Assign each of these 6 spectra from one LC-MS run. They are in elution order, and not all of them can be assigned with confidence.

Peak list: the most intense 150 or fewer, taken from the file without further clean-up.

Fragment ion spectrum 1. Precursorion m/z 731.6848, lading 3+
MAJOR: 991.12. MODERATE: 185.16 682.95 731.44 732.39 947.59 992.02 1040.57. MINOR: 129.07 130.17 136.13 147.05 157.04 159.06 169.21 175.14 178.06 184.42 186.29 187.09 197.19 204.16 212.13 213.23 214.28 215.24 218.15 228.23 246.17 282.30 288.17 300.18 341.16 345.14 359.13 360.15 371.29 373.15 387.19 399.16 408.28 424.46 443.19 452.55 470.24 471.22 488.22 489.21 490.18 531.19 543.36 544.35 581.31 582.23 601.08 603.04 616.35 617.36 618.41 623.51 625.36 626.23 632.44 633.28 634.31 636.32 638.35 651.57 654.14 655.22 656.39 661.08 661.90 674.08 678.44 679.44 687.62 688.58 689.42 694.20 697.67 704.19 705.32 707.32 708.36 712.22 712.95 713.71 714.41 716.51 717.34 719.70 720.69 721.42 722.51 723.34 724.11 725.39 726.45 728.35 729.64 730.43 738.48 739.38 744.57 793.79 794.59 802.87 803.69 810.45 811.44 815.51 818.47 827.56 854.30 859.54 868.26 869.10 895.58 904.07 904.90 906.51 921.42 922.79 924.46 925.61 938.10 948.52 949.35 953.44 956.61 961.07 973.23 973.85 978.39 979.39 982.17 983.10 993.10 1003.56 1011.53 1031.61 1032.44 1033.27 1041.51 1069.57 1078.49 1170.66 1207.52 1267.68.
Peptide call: IVSSAMEPDREYHFGQ[+0.9840]AVR - 0.95
Precursor error: +0.2 ppm
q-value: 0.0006
Neutral mass: 2192.033 Da
What each peak is: y17^2+ 991.12, a2 185.16, y18^2+ 1040.57, y16^2+ 947.59, y12^2+ 738.48, y15^2+ 904.07, b2 213.23, y10^2+ 632.44, y14^2+ 868.26, y13^2+ 802.87, y18^3+ 694.20, y1 175.14, y6 678.44, y5 531.19, y6 M+1 679.44

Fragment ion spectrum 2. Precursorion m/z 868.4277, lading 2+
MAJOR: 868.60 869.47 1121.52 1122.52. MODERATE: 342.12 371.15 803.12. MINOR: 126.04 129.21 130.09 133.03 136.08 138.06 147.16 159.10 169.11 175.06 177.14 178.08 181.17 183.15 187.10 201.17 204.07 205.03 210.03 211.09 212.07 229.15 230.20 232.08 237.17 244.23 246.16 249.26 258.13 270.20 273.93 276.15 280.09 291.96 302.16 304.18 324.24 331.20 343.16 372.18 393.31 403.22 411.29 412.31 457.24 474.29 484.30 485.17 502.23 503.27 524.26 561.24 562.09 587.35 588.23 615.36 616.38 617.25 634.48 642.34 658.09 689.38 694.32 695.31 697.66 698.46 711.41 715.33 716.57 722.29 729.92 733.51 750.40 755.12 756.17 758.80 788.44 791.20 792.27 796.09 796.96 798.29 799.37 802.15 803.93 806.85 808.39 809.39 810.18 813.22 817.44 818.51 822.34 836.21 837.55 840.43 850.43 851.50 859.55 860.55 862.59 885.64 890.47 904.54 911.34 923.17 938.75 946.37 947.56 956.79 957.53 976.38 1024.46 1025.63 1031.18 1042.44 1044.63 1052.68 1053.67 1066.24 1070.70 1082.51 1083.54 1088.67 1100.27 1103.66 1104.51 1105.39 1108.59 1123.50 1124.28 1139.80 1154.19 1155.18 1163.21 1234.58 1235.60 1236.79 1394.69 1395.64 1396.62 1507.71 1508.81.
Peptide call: MPIC[+57.0215]LPSKDYAEVGR - 0.99
Precursor error: -1.4 ppm
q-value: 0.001
Neutral mass: 1734.841 Da
What each peak is: y10 1121.52, y10 M+1 1122.52, y14^2+ 803.12, b3 342.12, y11 1234.58, b4 502.23, b4-H2O 484.30, y11 M+1 1235.60, y6 or b6-H2O 694.32, a5 587.35, y12 1394.69, y12 M+1 1395.64, b5 615.36, y3 331.20, y1 175.06, y9 1024.46, y10^2+ 561.24, a2 201.17, b2 229.15, b4-H2O M+1 485.17, a4 474.29, y7 809.39, b3-H2O 324.24, imm Y 136.08, b2-H2O 211.09, y2 232.08, b9 1042.44, b5 M+1 616.38, y13 1507.71, b4 M+1 503.27, y13 M+1 1508.81, y9 M+1 1025.63

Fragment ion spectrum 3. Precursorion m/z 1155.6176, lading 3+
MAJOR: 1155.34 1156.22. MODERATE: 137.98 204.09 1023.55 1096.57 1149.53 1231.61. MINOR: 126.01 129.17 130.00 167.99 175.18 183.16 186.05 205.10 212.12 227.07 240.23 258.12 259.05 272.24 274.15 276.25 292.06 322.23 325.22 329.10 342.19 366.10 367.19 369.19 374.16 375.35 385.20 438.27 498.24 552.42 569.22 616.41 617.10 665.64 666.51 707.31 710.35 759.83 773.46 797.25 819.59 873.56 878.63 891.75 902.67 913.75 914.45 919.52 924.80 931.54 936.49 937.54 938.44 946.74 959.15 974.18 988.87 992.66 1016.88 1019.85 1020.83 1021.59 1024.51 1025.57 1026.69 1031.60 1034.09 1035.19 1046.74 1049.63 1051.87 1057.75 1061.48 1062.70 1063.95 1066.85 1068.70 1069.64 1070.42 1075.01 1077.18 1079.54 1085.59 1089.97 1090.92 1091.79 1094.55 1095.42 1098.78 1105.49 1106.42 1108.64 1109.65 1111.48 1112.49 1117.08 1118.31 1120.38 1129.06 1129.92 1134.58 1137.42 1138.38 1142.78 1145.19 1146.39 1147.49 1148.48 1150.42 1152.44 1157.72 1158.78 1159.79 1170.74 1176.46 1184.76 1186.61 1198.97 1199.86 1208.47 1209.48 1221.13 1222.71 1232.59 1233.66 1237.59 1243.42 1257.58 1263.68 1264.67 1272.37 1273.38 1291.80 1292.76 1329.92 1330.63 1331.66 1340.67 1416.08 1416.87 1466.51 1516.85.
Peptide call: EKAGFSWIEVTFKN[+0.9840]PLVWVHASPEHVVVTR as its M+1 isotope - 0.50 or EKAGFSWIEVTFKNPLVWVHASPEHVVVTR as its M+2 isotope - 0.40
Neutral mass: 3463.831 Da (M+1 peak)
What each peak is for the first candidate: p-H2O^3+ 1149.53, y11 1231.61, y9 1023.55, y11 M+1 1232.59, y10 1094.55, y8 936.49, y9 M+1 1024.51, y10 M+1 1095.42, y28^3+ 1069.64, b2 258.12, y12 1330.63, y22^2+ 1273.38, y16^2+ 913.75, b19^2+ 1117.08, b10 1147.49, y1 175.18, y13 1516.85, y12 M+1 1331.66, y23^2+ 1329.92, b3 329.10, b21^2+ 1221.13, y25^2+ 1466.51, y6 710.35, y2 276.25

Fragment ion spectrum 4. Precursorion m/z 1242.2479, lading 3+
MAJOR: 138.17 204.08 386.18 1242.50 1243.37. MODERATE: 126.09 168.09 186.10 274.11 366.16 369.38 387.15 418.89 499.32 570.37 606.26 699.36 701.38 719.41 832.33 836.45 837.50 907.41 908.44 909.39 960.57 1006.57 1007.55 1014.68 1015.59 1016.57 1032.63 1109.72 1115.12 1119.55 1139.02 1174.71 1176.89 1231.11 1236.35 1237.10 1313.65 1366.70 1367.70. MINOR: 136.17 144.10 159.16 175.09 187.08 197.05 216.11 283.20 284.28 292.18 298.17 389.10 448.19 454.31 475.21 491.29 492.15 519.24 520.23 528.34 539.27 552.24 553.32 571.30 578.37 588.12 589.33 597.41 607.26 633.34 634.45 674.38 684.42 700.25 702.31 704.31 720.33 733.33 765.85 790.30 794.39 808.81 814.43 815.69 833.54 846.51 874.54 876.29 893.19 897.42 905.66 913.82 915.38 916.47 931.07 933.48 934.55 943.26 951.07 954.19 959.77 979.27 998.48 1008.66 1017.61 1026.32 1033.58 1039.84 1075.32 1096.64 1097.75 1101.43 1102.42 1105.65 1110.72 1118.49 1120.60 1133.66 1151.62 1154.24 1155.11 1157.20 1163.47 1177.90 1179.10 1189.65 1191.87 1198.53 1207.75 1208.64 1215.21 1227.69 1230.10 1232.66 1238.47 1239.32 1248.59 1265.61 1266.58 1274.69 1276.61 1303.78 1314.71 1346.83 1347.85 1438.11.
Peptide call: YFAHSILTVSEEEWN[+0.9840]TGQTYTC[+57.0215]VVAHEALPNR as its M+1 isotope - 0.35 or YFAHSILTVSEEEWN[+0.9840]TGQ[+0.9840]TYTC[+57.0215]VVAHEALPNR - 0.25 or YFAHSILTVSEEEWNTGQ[+0.9840]TYTC[+57.0215]VVAHEALPNR as its M+1 isotope - 0.05
Neutral mass: 3723.722 Da (M+1 peak)
What each peak is for the first candidate: y3 386.18, y8 907.41, y7 836.45, y6 699.36, y9 1006.57, y19^2+ 1109.72, b6 719.41, y18^2+ 1016.57, b6-H2O 701.38, y12 1366.70, b7 832.33, y5 570.37, y4 499.32, y9 M+1 1007.55, b5 606.26, y12 M+1 1367.70, b9 1032.63, y7 M+1 837.50, y3 M+1 387.15, b10 1119.55, b4 519.24, y23^2+ 1346.83, b6-H2O M+1 702.31, b8 933.48, y5-NH3 or y10^2+ 553.32, b6 M+1 720.33, y1 175.09, y11 1265.61, y10 1105.65, y6 M+1 700.25, imm W 159.16, a2 283.20, y11 M+1 1266.58, b11 1248.59, b10 M+1 1120.60, y5 M+1 571.30, b7-H2O 814.43

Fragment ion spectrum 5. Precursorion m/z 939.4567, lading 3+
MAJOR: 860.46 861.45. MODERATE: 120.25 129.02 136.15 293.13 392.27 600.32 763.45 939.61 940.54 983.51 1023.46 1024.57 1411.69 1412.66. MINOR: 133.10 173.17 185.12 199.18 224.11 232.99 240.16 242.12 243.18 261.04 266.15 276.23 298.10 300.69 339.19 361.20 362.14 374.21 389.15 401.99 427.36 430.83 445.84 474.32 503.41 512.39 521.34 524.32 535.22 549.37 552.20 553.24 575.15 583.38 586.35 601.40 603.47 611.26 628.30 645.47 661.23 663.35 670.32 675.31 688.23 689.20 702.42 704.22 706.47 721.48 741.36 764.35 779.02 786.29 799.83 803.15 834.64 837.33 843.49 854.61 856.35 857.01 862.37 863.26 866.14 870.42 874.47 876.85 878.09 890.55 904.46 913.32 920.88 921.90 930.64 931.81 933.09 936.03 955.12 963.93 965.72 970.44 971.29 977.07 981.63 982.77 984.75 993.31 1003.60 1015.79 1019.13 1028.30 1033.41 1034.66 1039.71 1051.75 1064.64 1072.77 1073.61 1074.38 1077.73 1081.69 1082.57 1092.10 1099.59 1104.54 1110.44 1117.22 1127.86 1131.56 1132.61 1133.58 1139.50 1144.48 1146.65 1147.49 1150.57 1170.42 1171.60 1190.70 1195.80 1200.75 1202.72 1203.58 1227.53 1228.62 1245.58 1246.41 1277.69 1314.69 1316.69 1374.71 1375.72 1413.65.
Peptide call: LLQ[+0.9840]EGQALEYVC[+57.0215]PSGFYPYPVQTR - 0.70 or LLQEGQ[+0.9840]ALEYVC[+57.0215]PSGFYPYPVQTR - 0.20
Neutral mass: 2815.348 Da
What each peak is for the first candidate: y7 860.46, y7 M+1 861.45, y8 1023.46, y5 600.32, imm Y 136.15, b9 983.51, y12 1411.69, y8 M+1 1024.57, y12 M+1 1412.66, y6 763.45, y5 M+1 601.40, y12^2+ 706.47, b11 1245.58, y10 1227.53, y13^2+ or b14-H2O^2+ 786.29, y8^2+ 512.39, y6 M+1 764.35, y18^2+ 1074.38, b3-NH3 339.19, y4 503.41, b7 741.36, b10 1146.65, b11 M+1 1246.41, y11 1314.69, a2 199.18, b10 M+1 1147.49, y2 276.23, b6 670.32

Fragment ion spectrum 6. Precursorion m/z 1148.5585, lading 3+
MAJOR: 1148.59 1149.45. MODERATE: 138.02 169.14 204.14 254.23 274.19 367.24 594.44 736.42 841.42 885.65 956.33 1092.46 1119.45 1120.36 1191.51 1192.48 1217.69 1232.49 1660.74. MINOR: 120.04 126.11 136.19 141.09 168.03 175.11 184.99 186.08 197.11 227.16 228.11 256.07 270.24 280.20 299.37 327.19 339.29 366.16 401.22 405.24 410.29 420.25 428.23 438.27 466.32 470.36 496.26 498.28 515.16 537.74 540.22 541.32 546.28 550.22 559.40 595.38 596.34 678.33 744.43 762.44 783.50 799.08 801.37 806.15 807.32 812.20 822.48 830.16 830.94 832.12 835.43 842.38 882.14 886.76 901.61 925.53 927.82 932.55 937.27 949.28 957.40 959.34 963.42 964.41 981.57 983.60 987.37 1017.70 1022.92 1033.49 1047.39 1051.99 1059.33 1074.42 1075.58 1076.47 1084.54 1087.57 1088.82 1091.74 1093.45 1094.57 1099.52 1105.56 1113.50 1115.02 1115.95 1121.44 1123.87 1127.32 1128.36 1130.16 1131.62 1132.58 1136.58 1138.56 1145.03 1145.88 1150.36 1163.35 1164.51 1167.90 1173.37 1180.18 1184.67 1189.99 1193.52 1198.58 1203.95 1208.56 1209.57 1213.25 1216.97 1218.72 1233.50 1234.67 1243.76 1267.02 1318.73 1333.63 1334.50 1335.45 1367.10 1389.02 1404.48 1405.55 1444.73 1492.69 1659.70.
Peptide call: ECVGFEAVQEVPVGLVQPASATLYDYYNPER - 0.99
Precursor error: +4.2 ppm
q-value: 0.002
Neutral mass: 3442.654 Da
What each peak is: y8 1119.45, b11 1191.51, y8 M+1 1120.36, b11 M+1 1192.48, y6 841.42, b10 1092.46, y7 956.33, y9 1232.49, b7 736.42, y14 M+1 1660.74, y14 1659.70, y3 401.22, y6 M+1 842.38, b10 M+1 1093.45, imm Y 136.19, b23^2+ 1163.35, b8 835.43, y4 515.16, y9 M+1 1233.50, y20^2+ 1127.32, y7 M+1 957.40, y5 678.33, b10-H2O 1074.42, y10 1333.63, y11 M+1 1405.55, y1 175.11, y11 1404.48, b14 1444.73, imm F 120.04, a8 807.32, b9 963.42

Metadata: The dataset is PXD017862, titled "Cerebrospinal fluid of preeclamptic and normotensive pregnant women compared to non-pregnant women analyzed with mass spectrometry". Sample: Homo sapiens. The study asks whether pregnancy-related proteins in cerebrospinal fluid are associated with preeclampsia. CSF collected at spinal anesthesia from preeclamptic women, normotensive pregnant women and non-pregnant women was compared by label-free proteomics. Sample details: material: cerebrospinal fluid; clinical group: non-pregnant. Proteolysis was carried out with trypsin. Setup: Orbitrap Fusion Lumos, HCD. Fragment tolerance: 0.5 m/z.